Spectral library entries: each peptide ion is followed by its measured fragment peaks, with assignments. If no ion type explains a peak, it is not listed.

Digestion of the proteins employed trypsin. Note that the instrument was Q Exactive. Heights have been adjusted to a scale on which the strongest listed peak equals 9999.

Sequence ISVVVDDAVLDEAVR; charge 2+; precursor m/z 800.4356
<peaks>
- mz[1201.606]=9999 y_11
- mz[1102.535]=8414 y_10
- mz[282.181]=5487 b_3-H2O
- mz[175.119]=3857 y_1
- mz[1300.679]=3039 y_12
- mz[201.124]=2690 b_2
- mz[987.509]=2609 y_9
- mz[872.481]=2044 y_8
- mz[702.379]=1912 y_6
- mz[300.191]=1487 b_3
- mz[474.267]=1078 y_4
- mz[286.177]=897 int(SVV)
- mz[229.118]=839 int(LD)
- mz[173.128]=830 a_2
- mz[399.260]=437 b_4
</peaks>
Probability correct: 99%